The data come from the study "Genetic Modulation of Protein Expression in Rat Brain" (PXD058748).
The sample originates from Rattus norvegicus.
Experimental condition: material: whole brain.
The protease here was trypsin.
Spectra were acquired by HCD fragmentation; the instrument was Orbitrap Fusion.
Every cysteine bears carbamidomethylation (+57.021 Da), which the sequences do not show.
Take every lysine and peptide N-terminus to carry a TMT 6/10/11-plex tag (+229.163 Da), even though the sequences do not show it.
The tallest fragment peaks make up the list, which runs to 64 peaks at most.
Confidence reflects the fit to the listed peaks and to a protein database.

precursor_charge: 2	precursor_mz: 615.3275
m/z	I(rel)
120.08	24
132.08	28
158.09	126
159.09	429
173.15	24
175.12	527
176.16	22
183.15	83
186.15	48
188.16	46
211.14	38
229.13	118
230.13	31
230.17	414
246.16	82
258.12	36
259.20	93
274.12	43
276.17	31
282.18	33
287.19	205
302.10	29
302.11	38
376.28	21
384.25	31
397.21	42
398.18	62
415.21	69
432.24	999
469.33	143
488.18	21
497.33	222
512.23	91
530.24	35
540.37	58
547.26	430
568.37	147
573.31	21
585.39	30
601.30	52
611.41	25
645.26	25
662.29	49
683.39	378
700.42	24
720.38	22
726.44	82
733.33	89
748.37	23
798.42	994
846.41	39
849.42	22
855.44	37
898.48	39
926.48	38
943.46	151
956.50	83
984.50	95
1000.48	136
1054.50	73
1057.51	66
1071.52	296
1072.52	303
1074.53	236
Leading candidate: GPLADDWAR
ID confidence: 0.99
Other contenders: -
Mods: only the fixed ones
Monoisotopic mass: 1228.6403 Da
Matched intensity: 78%
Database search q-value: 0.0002
From protein: Membrane-associated phosphatidylinositol transfer protein 1 (Pitpnm1, Q5U2N3)
Location: 170-178
Organism: Rattus norvegicus
Precursor neutral mass: 1228.640 Da
Stretches of unproven order: none
Peak annotations: [(158.09, "y(1)-NH3"), (159.09, "imm. W"), (175.12, "y(1)"), (183.15, "PL-CO internal"), (211.14, "PL internal"), (229.13, "y(2)-NH3"), (230.13, "WA-CO internal"), (230.17, "intact tag"), (246.16, "y(2)"), (258.12, "WA internal"), (259.20, "a(1)"), (274.12, "DW-CO internal"), (282.18, "PLA internal"), (287.19, "b(1)"), (302.10, "ADD internal"), (302.11, "DW internal"), (384.25, "b(2)"), (397.21, "PLAD internal"), (415.21, "y(3)-NH3"), (432.24, "y(3)"), (469.33, "a(3)"), (488.18, "ADDW internal"), (497.33, "b(3)"), (512.23, "PLADD internal"), (530.24, "y(4)-NH3"), (540.37, "a(4)"), (547.26, "y(4)"), (568.37, "b(4)"), (645.26, "y(5)-NH3"), (662.29, "y(5)"), (683.39, "b(5)"), (733.33, "y(6)"), (798.42, "b(6)"), (846.41, "y(7)"), (943.46, "y(8)"), (956.50, "a(7)"), (984.50, "b(7)")]